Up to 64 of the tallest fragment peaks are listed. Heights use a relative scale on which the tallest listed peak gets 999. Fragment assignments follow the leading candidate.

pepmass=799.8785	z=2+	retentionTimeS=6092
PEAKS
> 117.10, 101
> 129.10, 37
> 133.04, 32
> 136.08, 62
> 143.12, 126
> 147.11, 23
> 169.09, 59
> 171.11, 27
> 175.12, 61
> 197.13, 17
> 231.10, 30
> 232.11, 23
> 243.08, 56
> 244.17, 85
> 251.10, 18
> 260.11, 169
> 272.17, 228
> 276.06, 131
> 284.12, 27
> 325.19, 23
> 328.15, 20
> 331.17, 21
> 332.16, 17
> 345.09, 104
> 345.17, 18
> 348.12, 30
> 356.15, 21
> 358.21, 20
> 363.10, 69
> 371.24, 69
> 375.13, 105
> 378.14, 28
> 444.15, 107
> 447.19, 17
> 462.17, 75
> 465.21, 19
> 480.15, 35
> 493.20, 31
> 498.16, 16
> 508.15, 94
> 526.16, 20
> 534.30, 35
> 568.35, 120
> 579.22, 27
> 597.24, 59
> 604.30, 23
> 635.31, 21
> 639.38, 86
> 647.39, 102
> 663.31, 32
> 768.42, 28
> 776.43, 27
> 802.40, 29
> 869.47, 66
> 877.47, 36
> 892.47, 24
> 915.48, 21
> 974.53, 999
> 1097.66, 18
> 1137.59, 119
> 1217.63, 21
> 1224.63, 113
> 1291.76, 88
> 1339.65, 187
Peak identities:
133.04	Imm-C(cam)
136.08	Imm-Y
175.12	y_1
197.13	int. VP
231.10	int. TE
232.11	a_2
251.10	int. SY
260.11	b_2
272.17	y_2
276.06	int. C[Carbamidomethyl]D
328.15	int. PTE
345.09	int. C[Carbamidomethyl]DS-H2O
363.10	int. C[Carbamidomethyl]DS
371.24	y_3
375.13	b_3
444.15	b_4-H2O
462.17	b_4
526.16	int. C[Carbamidomethyl]DSY
534.30	y_4
604.30	y_10-NH3++
647.39	y_5
776.43	y_6
877.47	y_7
974.53	y_8
1137.59	y_9
1224.63	y_10
1339.65	y_11
Suggested sequence: VC[Carbamidomethyl]DSYPTELYVPR
Estimated confidence: almost certain
Modified residues: carbamidomethylation on C2
Molecular formula: C71H107N17O23S
Mass error: -1.4 ppm
Share of listed intensity explained: 65%
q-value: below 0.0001
Species: Mus musculus
Precursor neutral mass: 1597.742 Da

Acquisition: Material from Mus musculus was analysed. Sample details: material: whole brain lysate immunoprecipitate; treatment: control IgG IP; extract: gel plug in-gel tryptic digest. For digestion, trypsin was used. The measurements used Q Exactive Plus as the mass spectrometer and HCD for fragmentation.